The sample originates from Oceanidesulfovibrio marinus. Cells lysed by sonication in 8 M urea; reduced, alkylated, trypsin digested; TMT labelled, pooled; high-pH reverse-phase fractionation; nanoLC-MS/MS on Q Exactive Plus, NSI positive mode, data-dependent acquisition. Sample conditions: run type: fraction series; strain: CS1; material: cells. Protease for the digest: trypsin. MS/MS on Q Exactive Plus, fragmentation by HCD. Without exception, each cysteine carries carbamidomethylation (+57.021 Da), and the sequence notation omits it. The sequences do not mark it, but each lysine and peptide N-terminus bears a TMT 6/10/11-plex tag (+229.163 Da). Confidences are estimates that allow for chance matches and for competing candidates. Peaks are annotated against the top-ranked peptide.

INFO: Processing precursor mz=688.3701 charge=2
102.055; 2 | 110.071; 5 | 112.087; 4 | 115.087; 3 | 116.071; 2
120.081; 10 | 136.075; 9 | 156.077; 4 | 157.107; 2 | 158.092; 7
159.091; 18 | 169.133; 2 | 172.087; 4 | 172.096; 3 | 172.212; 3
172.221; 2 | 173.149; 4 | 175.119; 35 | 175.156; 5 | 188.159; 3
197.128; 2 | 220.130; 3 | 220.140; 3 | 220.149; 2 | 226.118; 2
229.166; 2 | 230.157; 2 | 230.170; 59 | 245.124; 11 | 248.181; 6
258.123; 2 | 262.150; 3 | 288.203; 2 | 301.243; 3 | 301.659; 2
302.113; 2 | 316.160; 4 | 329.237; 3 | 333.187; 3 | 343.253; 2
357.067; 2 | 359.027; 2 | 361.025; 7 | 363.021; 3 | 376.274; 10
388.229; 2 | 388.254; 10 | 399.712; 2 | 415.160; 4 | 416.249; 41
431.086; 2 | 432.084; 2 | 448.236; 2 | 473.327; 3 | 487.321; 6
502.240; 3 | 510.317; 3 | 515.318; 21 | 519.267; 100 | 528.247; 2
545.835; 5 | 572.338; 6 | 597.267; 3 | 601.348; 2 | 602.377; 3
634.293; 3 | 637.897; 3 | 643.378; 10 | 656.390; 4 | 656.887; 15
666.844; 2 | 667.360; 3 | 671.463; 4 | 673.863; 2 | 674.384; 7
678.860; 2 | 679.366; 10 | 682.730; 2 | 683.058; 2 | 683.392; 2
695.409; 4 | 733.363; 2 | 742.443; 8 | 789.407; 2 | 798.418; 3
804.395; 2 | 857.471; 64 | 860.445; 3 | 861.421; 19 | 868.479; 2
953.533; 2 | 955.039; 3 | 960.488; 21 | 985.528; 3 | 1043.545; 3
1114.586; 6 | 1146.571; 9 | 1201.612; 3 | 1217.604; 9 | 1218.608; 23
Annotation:
175.119 → y1
262.150 → y2
333.187 → y3
519.267 → y4
634.293 → y5
733.363 → y6
804.395 → y7
861.421 → y8
960.488 → y9
416.249 → b1
515.318 → b2
572.338 → b3
643.378 → b4
742.443 → b5
857.471 → b6
1043.545 → b7
1114.586 → b8
1201.612 → b9
157.107 → y1-H2O
158.092 → y1-NH3
245.124 → y2-NH3
316.160 → y3-NH3
502.240 → y4-NH3
388.254 → a1
487.321 → a2
679.366 → precursor-H2O++
258.123 → internal-WA
302.113 → internal-DW
112.087 → Imm-R-NH3
159.091 → Imm-W
230.170 → cleaved tag
Putative IDs: {"WVGAVDWASR": 0.99}
PTMs: only the fixed ones
Chemical formula: C61[13C]4H95N16[15N]O16
Monoisotopic mass: 1374.7247 Da
Intensity explained: 65%
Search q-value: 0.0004
Organism: Oceanidesulfovibrio marinus
Precursor neutral mass: 1374.726 Da
Cleavage: one end was not made by the enzyme
Stretches of unproven order: none